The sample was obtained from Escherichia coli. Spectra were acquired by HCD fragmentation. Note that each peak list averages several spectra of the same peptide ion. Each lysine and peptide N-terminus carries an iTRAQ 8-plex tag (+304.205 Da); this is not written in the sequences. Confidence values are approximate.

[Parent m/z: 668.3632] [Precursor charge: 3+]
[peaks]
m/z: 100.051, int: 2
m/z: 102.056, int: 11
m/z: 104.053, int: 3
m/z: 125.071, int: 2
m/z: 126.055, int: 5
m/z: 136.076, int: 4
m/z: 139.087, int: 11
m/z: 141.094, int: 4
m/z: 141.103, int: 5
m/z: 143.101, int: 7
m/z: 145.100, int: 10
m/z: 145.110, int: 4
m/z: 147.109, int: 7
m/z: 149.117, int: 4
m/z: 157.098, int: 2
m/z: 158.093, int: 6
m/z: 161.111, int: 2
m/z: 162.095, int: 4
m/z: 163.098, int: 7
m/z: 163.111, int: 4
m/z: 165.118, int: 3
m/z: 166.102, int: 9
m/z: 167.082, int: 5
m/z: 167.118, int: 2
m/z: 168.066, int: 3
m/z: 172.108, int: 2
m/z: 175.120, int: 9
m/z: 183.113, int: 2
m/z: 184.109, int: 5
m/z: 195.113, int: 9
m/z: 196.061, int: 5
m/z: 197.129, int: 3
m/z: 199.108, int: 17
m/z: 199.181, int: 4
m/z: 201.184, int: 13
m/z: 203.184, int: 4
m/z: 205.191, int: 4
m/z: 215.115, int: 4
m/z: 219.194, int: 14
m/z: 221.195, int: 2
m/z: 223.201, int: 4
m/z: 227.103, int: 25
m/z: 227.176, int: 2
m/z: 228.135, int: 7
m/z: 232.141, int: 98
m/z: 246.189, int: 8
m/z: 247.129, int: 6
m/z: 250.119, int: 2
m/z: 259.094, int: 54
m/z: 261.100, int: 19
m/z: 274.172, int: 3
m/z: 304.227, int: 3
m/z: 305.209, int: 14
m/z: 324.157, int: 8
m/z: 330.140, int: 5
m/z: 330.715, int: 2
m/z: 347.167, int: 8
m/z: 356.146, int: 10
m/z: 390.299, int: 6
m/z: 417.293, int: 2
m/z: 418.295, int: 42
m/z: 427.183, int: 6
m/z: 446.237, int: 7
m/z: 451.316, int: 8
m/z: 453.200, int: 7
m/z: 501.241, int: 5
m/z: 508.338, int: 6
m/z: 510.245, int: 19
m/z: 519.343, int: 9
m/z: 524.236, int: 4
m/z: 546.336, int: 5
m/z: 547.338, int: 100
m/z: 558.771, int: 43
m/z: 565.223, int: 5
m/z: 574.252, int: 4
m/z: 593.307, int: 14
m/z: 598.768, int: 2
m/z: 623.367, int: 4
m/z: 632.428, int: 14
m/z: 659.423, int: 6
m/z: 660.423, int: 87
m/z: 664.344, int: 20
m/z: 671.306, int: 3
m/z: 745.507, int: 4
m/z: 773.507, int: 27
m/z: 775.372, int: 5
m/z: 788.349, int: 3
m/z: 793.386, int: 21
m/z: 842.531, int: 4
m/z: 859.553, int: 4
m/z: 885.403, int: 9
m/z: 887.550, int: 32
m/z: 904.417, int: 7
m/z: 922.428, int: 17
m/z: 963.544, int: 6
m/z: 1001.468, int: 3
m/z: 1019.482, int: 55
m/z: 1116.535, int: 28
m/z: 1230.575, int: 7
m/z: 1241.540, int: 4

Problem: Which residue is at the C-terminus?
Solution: The residue is arginine (R).

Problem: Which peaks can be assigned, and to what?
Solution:
| m/z | ion |
|---|---|
| 175.120 | y(1) |
| 232.141 | y(2) |
| 347.167 | y(3) |
| 446.237 | y(4) |
| 593.307 | y(5) |
| 664.344 | y(6) |
| 793.386 | y(7) |
| 922.428 | y(8) |
| 1019.482 | y(9) |
| 510.245 | y(9)^2 |
| 1116.535 | y(10) |
| 558.771 | y(10)^2 |
| 1230.575 | y(11) |
| 418.295 | b(1) |
| 547.338 | b(2) |
| 660.423 | b(3) |
| 773.507 | b(4) |
| 887.550 | b(5) |
| 158.093 | y(1)-NH3 |
| 215.115 | y(2)-NH3 |
| 330.140 | y(3)-NH3 |
| 775.372 | y(7)-H2O |
| 904.417 | y(8)-H2O |
| 453.200 | y(8)-NH3^2 |
| 1001.468 | y(9)-H2O |
| 501.241 | y(9)-H2O^2 |
| 390.299 | a(1) |
| 519.343 | a(2) |
| 632.428 | a(3) |
| 745.507 | a(4) |
| 859.553 | a(5) |
| 167.118 | internal PP-CO |
| 195.113 | internal PP |
| 199.108 | internal PE-CO |
| 199.181 | internal LI-CO |
| 227.103 | internal PE |
| 227.176 | internal LI |
| 228.135 | internal IN |
| 259.094 | internal EE |
| 324.157 | internal PPE |
| 356.146 | internal PEE |
| 427.183 | internal PEEA |
| 524.236 | internal PPEEA |
| 574.252 | internal PEEAF |
| 671.306 | internal PPEEAF |
| 102.056 | immonium E |
| 305.209 | intact tag |

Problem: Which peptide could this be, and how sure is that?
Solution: LELINPPEEAFVDGR (confident, 99%)

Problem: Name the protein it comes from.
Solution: Pyrimidine/purine nucleotide 5'-monophosphate nucleosidase (ppnN, P0ADR8), residues 74 to 88.

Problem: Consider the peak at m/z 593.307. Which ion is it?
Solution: At m/z 593.307 the ion is y(5), which denotes the last 5 residues (FVDGR), charge 1+.

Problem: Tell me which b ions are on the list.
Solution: b1, b2, b3, b4 and b5.

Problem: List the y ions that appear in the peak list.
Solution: y1, y2, y3, y4, y5, y6, y7, y8, y9, y10 and y11.